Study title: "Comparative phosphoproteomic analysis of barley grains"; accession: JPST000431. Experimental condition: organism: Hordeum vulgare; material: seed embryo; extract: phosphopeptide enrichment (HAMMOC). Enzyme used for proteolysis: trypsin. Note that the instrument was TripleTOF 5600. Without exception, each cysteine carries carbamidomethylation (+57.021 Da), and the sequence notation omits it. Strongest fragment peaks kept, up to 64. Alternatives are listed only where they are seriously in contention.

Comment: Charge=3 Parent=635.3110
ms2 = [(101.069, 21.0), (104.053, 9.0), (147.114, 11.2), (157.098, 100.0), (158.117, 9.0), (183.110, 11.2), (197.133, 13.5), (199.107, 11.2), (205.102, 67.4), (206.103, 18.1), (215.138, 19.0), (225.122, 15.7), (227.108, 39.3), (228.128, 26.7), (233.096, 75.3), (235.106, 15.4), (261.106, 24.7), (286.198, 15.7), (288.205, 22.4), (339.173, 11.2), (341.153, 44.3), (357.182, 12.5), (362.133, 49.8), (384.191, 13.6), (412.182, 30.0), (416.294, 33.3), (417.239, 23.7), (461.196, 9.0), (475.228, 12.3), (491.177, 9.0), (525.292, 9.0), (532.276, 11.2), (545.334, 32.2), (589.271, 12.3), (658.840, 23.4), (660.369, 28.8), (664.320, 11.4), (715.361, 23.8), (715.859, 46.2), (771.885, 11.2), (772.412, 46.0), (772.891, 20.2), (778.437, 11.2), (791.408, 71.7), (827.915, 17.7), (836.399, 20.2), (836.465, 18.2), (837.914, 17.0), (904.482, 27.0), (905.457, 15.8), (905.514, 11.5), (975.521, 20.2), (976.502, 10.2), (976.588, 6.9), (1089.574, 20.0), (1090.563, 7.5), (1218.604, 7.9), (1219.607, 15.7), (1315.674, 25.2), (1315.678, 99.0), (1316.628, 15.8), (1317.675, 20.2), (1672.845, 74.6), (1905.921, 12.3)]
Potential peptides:
1) TMEINPENAIMDELRK 99%
Modifications: none
Molecular formula: C79H134N22O28S2
Backbone bonds with an ion: 13 of 15
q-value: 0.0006
Fragment annotation: y1 +K at 147.114, y3 +LR at 416.294, y4 +E at 545.334, y5 +D at 660.369, y6 +M at 791.408, y7 +I at 904.482, y8 +A at 975.521, y9 +N at 1089.574, y10 +E at 1218.604, y11 +P at 1315.674, y12^2 +N at 715.361, b2 +TM at 233.096, b3 +E at 362.133, b4 +I at 475.228, b5 +N at 589.271, y14-17^2 at 827.915, a2 at 205.102, internal PENA at 412.182, M immonium at 104.053